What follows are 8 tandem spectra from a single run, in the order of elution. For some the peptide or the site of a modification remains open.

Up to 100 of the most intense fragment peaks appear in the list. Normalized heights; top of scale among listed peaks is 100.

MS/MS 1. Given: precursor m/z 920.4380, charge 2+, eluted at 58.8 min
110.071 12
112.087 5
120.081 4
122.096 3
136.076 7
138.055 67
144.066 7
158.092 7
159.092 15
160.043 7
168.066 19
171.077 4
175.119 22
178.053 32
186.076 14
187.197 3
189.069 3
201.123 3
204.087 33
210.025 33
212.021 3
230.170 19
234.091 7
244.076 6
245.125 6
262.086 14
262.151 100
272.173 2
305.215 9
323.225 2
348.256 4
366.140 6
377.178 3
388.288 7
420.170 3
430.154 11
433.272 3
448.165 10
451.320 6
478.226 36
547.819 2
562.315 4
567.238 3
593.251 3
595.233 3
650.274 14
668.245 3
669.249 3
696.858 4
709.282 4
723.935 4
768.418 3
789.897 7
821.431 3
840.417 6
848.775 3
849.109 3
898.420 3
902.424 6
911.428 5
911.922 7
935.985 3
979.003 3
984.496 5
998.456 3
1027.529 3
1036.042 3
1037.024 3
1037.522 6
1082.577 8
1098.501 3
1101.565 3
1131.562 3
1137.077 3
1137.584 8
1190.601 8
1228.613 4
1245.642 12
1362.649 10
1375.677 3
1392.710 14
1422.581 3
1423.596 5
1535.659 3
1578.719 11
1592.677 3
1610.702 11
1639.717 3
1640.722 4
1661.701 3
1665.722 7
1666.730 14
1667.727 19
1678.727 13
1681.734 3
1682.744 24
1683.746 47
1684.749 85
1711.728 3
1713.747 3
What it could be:
#1 C[Carbamidomethyl]TWFYK[TMTpro]GDTDSR (99%)
Labelled peaks: 112.087 [R-NH3 immonium], 120.081 [F immonium], 136.076 [Y immonium], 158.092 [y1-NH3], 159.092 [W immonium], 175.119 [y1], 234.091 [a2], 244.076 [b2-H2O], 245.125 [y2-NH3], 262.086 [b2], 262.151 [y2], 305.215 [intact tag], 377.178 [y3], 420.170 [a3], 430.154 [b3-H2O], 448.165 [b3], 478.226 [y4], 567.238 [a4], 593.251 [y5], 595.233 [b4], 650.274 [y6], 696.858 [y9²⁺], 768.418 [int YK[TMTpro]GD], 789.897 [y10²⁺], 840.417 [y11²⁺], 911.428 [prec-H2O²⁺], 911.922 [prec-NH3²⁺], 1082.577 [y7], 1190.601 [b6], 1228.613 [y8-NH3], 1245.642 [y8], 1362.649 [b8], 1375.677 [y9-NH3], 1392.710 [y9], 1578.719 [b10]

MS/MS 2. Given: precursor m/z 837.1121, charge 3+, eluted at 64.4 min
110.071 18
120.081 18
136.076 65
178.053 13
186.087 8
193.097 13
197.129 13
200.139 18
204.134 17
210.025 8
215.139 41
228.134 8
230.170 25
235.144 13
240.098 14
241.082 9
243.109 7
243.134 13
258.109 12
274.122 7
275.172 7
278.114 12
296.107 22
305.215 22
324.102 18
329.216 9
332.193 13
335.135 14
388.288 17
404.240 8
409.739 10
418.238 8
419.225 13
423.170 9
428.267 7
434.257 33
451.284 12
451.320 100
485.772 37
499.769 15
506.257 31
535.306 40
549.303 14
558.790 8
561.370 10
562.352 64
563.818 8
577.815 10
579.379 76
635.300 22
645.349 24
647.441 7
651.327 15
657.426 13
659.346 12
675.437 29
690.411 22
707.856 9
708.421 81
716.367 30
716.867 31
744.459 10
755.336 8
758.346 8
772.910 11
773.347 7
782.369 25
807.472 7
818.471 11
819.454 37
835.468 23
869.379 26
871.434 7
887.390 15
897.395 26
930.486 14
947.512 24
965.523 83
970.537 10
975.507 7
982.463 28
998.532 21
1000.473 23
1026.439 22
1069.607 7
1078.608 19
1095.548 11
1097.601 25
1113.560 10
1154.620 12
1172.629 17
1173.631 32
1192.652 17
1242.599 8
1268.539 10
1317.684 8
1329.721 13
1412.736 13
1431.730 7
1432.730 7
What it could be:
#1 EK[TMTpro]LC[Carbamidomethyl]YVGYNIEQEQK[TMTpro] (65%)
#2 K[TMTpro]ELC[Carbamidomethyl]YVGYNIEQEQK[TMTpro] (35%)
Labelled peaks, assuming the first: 136.076 [Y immonium], 200.139 [int NI-CO], 215.139 [int IE-CO], 228.134 [int NI], 240.098 [int EQ-H2O], 243.134 [int IE], 258.109 [int EQ], 274.122 [int LC[Carbamidomethyl]], 278.114 [int YN], 296.107 [int C[Carbamidomethyl]Y-CO], 305.215 [intact tag], 324.102 [int C[Carbamidomethyl]Y], 329.216 [b3-H2O²⁺], 335.135 [int GYN], 409.739 [y4-H2O²⁺], 418.238 [b4²⁺], 423.170 [int C[Carbamidomethyl]YV], 451.320 [y1], 499.769 [b5²⁺], 549.303 [b6²⁺], 561.370 [y2-H2O], 562.352 [b2], 577.815 [b7²⁺], 579.379 [y2], 647.441 [a3], 657.426 [b3-H2O], 659.346 [b8²⁺], 675.437 [b3], 690.411 [y3-H2O], 707.856 [b9-NH3²⁺], 708.421 [y3], 716.367 [b9²⁺], 716.867 [b9²⁺ iso1], 772.910 [b10²⁺], 807.472 [a4], 818.471 [y4-H2O], 819.454 [y4-NH3], 835.468 [b4], 947.512 [y5-H2O], 965.523 [y5], 970.537 [a5], 998.532 [b5], 1069.607 [a6], 1078.608 [y6], 1097.601 [b6], 1154.620 [b7], 1192.652 [y7], 1317.684 [b8], 1412.736 [y9], 1431.730 [b9], 1432.730 [b9 iso1]

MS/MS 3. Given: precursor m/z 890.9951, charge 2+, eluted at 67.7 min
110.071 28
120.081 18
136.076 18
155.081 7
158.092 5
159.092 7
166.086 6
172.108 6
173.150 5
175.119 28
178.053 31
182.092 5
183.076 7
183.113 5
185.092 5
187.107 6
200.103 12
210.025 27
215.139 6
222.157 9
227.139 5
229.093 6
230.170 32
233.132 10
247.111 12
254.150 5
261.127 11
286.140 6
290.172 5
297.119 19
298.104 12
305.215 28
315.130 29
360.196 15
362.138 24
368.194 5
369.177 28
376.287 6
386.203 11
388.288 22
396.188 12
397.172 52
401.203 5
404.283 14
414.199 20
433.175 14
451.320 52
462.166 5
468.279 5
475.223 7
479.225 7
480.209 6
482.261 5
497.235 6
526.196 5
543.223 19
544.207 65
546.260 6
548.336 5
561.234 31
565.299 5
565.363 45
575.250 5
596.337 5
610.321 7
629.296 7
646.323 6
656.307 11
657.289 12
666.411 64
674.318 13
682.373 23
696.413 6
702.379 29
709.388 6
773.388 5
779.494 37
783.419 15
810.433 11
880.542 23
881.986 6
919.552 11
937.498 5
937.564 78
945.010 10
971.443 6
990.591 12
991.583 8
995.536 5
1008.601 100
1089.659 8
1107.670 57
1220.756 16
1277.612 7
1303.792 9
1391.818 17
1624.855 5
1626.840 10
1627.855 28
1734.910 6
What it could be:
#1 QADVM[Oxidation]IVAGTLTNK[TMTpro] (99%)
Labelled peaks: 172.108 [a2], 182.092 [b2-H2O], 183.076 [b2-NH3], 200.103 [b2], 215.139 [int TL], 233.132 [int M[Oxidation]I-CO], 247.111 [int VM[Oxidation]], 261.127 [int M[Oxidation]I], 286.140 [int ADV], 297.119 [b3-H2O], 298.104 [b3-NH3], 305.215 [intact tag], 315.130 [b3], 360.196 [int VM[Oxidation]I], 362.138 [int DVM[Oxidation]], 386.203 [a4], 396.188 [b4-H2O], 397.172 [b4-NH3], 414.199 [b4], 433.175 [int ADVM[Oxidation]], 451.320 [y1], 475.223 [int DVM[Oxidation]I], 497.235 [b5-CH4SO], 543.223 [b5-H2O], 544.207 [b5-NH3], 548.336 [y2-NH3], 561.234 [b5], 565.363 [y2], 610.321 [b6-CH4SO], 646.323 [a6], 656.307 [b6-H2O], 657.289 [b6-NH3], 666.411 [y3], 674.318 [b6], 709.388 [b7-CH4SO], 773.388 [b7], 779.494 [y4], 880.542 [y5], 881.986 [prec-H2O²⁺], 919.552 [y6-H2O], 937.564 [y6], 990.591 [y7-H2O], 991.583 [y7-NH3], 1008.601 [y7], 1089.659 [y8-H2O], 1107.670 [y8], 1220.756 [y9], 1303.792 [y10-CH4SO]

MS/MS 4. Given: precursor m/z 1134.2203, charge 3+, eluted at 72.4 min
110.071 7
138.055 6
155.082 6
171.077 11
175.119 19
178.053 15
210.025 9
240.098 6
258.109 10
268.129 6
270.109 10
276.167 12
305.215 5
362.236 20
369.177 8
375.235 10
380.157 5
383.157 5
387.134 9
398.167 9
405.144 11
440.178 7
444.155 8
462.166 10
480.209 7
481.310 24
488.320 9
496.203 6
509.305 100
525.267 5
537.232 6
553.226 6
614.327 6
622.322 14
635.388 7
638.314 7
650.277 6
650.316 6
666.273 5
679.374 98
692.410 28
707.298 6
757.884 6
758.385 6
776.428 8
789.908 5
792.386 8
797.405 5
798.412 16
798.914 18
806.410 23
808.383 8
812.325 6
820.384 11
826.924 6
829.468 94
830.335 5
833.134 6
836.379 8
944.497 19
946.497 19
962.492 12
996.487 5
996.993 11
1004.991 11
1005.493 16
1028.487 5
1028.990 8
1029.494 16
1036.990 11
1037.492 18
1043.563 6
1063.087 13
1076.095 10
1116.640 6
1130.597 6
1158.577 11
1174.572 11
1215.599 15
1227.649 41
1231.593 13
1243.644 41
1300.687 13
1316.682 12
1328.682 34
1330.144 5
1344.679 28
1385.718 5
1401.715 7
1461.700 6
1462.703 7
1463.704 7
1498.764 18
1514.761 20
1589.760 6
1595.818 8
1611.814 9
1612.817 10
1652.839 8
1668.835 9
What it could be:
#1 [TMTpro]-GFP[Oxidation]GPP[Oxidation]GPDGLP[Oxidation]GSM[Oxidation]GPP[Oxidation]GTP[Oxidation]SVDHGFLVTR (35%)
#2 [TMTpro]-GFP[Oxidation]GPP[Oxidation]GP[Oxidation]DGLP[Oxidation]GSM[Oxidation]GPP[Oxidation]GTPSVDHGFLVTR (35%)
Labelled peaks, assuming the first: 110.071 [H immonium], 155.082 [int GP], 171.077 [int P[Oxidation]G], 175.119 [y1], 240.098 [int P[Oxidation]GS-H2O], 258.109 [int P[Oxidation]GS], 268.129 [int P[Oxidation]GP], 270.109 [int GPD], 276.167 [y2], 305.215 [intact tag], 362.236 [b1], 369.177 [int PP[Oxidation]GT], 375.235 [y3], 383.157 [int P[Oxidation]GPD], 405.144 [int P[Oxidation]GSM[Oxidation]], 440.178 [int P[Oxidation]GPDG], 462.166 [int P[Oxidation]GSM[Oxidation]G], 480.209 [int PP[Oxidation]GPD], 481.310 [a2], 488.320 [y4], 509.305 [b2], 537.232 [int PP[Oxidation]GPDG], 622.322 [y11²⁺], 635.388 [y5], 679.374 [b4], 692.410 [y6], 757.884 [y14²⁺], 758.385 [y14²⁺ iso1], 776.428 [b5], 797.405 [y15-H2O²⁺], 806.410 [y15²⁺], 829.468 [y7], 944.497 [y8], 946.497 [b7], 1004.991 [y20-CH4SO²⁺], 1005.493 [y20-CH4SO²⁺ iso1], 1036.990 [y20²⁺], 1037.492 [y20²⁺ iso1], 1130.597 [y10], 1158.577 [b9], 1215.599 [b10], 1243.644 [y11], 1300.687 [a11], 1328.682 [b11], 1401.715 [y13], 1498.764 [b13], 1514.761 [y14], 1611.814 [y15], 1612.817 [y15 iso1], 1668.835 [y16]

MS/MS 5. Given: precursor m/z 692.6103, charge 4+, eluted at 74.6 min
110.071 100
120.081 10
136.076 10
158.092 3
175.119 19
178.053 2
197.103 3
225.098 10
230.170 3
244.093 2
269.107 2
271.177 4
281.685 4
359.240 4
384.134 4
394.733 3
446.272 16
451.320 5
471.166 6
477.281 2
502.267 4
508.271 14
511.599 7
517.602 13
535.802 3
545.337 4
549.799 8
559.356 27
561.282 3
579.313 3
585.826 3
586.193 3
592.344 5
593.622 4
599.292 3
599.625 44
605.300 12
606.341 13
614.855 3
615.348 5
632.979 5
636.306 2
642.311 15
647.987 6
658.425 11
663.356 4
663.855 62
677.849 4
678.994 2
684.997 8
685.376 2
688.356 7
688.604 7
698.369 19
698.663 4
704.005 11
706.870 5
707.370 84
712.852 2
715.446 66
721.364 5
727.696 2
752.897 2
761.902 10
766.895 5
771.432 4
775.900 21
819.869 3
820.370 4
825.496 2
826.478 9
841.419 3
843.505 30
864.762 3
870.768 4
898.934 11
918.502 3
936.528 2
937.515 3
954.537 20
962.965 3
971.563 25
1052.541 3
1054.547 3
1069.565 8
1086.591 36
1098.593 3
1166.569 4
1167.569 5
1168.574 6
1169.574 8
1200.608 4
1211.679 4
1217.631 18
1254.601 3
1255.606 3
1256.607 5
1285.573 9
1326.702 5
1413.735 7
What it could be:
#1 [TMTpro]-TRPEFYLN[Deamidated]SHMDQQGVISAIR (99%)
Labelled peaks: 110.071 [H immonium], 120.081 [F immonium], 136.076 [Y immonium], 158.092 [y1-NH3], 175.119 [y1], 197.103 [int SH-CO], 225.098 [int SH], 244.093 [int DQ], 269.107 [int HM], 271.177 [y2-NH3], 281.685 [b2²⁺], 359.240 [y3], 384.134 [int HMD], 394.733 [b4²⁺], 446.272 [y4], 471.166 [int N[Deamidated]SHM], 477.281 [y9-H2O²⁺], 517.602 [b10³⁺], 545.337 [b2-NH3], 549.799 [b6²⁺], 559.356 [y5], 561.282 [b11³⁺], 599.625 [b12³⁺], 606.341 [b7²⁺], 642.311 [b13³⁺], 658.425 [y6], 663.855 [b8²⁺], 677.849 [y12²⁺], 684.997 [b14³⁺], 688.356 [prec-NH3⁴⁺], 688.604 [prec-NH3⁴⁺ iso1], 698.369 [b9-H2O²⁺], 704.005 [b15³⁺], 707.370 [b9²⁺], 712.852 [y13-NH3²⁺], 715.446 [y7], 721.364 [y13²⁺], 766.895 [b10-H2O²⁺], 771.432 [b4-NH3], 775.900 [b10²⁺], 825.496 [y8-H2O], 826.478 [y8-NH3], 841.419 [b11²⁺], 843.505 [y8], 898.934 [b12²⁺], 918.502 [b5-NH3], 954.537 [y9-NH3], 962.965 [b13²⁺], 971.563 [y9], 1069.565 [y10-NH3], 1086.591 [y10], 1098.593 [b6], 1200.608 [y11-NH3], 1211.679 [b7], 1217.631 [y11], 1326.702 [b8], 1413.735 [b9]

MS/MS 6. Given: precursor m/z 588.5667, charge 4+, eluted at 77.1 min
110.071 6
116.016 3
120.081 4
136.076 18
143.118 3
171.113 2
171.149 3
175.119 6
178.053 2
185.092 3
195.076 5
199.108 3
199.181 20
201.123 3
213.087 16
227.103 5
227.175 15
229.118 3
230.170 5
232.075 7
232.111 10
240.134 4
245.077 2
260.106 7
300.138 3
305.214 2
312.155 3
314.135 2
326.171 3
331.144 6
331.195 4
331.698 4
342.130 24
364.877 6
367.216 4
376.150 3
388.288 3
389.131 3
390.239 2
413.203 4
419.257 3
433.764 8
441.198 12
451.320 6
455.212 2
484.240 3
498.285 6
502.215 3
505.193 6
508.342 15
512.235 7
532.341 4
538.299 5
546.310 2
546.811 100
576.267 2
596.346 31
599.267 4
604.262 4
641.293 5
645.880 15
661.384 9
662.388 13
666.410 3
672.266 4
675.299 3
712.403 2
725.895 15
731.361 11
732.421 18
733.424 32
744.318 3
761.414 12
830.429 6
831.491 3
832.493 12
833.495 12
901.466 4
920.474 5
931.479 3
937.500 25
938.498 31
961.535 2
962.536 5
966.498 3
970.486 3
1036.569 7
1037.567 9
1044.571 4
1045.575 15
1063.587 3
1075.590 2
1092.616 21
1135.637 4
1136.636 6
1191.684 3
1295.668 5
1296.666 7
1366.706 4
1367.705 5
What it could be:
#1 ILYPDEVAC[Carbamidomethyl]VVPEVC[Carbamidomethyl]K[TMTpro]R (99%)
Labelled peaks: 136.076 [Y immonium], 175.119 [y1], 199.181 [a2], 227.175 [b2], 305.214 [intact tag], 326.171 [int VPE], 331.144 [int VAC[Carbamidomethyl]], 342.130 [int PDE], 364.877 [y6³⁺], 376.150 [int YPD], 390.239 [b3], 433.764 [y4²⁺], 441.198 [int PDEV], 498.285 [y5²⁺], 505.193 [int YPDE], 512.235 [int PDEVA], 538.299 [y6-NH3²⁺], 546.811 [y6²⁺], 596.346 [y7²⁺], 645.880 [y8²⁺], 672.266 [int PDEVAC[Carbamidomethyl]], 725.895 [y9²⁺], 731.361 [b6], 761.414 [y10²⁺], 830.429 [b7], 901.466 [b8], 1075.590 [y6-NH3], 1092.616 [y6], 1191.684 [y7]

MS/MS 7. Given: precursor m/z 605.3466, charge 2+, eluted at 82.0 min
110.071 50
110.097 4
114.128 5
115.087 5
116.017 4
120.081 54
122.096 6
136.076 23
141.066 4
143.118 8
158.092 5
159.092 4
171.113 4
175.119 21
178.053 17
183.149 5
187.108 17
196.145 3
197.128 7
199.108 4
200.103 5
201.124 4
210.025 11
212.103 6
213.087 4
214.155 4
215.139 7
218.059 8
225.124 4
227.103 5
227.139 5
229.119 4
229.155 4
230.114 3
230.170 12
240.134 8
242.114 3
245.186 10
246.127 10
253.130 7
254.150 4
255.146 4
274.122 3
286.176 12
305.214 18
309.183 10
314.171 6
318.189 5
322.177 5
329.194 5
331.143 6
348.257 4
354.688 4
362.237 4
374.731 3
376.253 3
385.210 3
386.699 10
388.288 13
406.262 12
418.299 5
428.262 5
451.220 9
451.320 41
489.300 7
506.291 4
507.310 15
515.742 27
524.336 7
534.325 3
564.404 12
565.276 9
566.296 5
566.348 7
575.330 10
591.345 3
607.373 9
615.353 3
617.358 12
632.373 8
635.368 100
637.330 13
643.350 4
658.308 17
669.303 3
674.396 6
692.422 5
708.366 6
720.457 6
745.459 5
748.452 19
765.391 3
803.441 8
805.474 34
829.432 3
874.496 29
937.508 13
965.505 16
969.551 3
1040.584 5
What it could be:
#1 [TMTpro]-TTQIGC[Carbamidomethyl]LL (98%)
Labelled peaks: 245.186 [y2], 305.214 [intact tag], 331.143 [int IGC[Carbamidomethyl]], 406.262 [b1], 489.300 [b2-H2O], 507.310 [b2], 607.373 [a3], 617.358 [b3-H2O], 635.368 [b3], 720.457 [a4], 748.452 [b4], 805.474 [b5], 937.508 [a6], 965.505 [b6]

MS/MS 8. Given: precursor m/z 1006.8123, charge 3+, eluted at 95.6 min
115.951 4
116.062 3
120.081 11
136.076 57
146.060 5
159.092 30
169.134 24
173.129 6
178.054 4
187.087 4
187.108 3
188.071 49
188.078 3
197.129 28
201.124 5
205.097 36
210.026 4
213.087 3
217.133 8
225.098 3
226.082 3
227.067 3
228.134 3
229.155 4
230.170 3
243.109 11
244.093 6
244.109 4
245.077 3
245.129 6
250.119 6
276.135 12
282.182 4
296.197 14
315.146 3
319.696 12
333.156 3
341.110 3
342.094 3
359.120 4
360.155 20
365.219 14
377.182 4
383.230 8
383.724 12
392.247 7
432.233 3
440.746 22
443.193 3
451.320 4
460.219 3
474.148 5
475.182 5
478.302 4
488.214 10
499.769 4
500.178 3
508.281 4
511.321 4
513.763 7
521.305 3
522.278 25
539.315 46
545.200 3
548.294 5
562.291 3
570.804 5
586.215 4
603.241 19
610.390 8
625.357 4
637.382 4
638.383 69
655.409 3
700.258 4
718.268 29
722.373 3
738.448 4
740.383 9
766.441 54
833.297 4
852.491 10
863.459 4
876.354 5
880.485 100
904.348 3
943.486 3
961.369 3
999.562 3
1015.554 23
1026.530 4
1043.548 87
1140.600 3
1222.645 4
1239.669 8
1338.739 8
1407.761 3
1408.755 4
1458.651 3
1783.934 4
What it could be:
#1 [TMTpro]-SFVQNYPVVSIEDPFDQDDWGAW (99%)
Labelled peaks: 120.081 [F immonium], 136.076 [Y immonium], 159.092 [W immonium], 169.134 [int PV-CO], 173.129 [int SI-CO], 187.087 [y1-H2O], 187.108 [int VS], 197.129 [int PV], 201.124 [int SI], 205.097 [y1], 213.087 [int DP], 217.133 [int PF-CO], 227.067 [int ED-H2O], 228.134 [int VQ], 243.109 [int QN], 244.093 [int DQ], 244.109 [int WG], 245.077 [int ED], 245.129 [int PF], 276.135 [y2], 296.197 [int PVV], 315.146 [y3-H2O], 333.156 [y3], 359.120 [int DQD], 360.155 [int DPF], 383.230 [int PVVS], 392.247 [b1], 474.148 [int DQDD], 475.182 [int DPFD], 488.214 [int PFDQ], 511.321 [a2], 521.305 [b2-H2O], 539.315 [b2], 545.200 [int QDDW], 603.241 [int PFDQD], 610.390 [a3], 625.357 [int PVVSIE], 638.383 [b3], 718.268 [int PFDQDD], 738.448 [a4], 766.441 [b4], 852.491 [a5], 863.459 [b5-NH3], 880.485 [b5], 1015.554 [a6], 1026.530 [b6-NH3], 1043.548 [b6], 1140.600 [b7], 1222.645 [b8-NH3], 1239.669 [b8], 1338.739 [b9], 1407.761 [b10-H2O], 1408.755 [b10-NH3]

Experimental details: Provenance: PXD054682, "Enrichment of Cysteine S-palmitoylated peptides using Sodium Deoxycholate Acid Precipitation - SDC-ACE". Species listed for the study: Acyrthosiphon pisum and Mus musculus. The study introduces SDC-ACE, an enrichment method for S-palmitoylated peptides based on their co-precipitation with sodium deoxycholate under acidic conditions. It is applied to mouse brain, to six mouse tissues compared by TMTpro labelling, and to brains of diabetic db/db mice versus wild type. Proteolysis: trypsin. Dissociation method: HCD.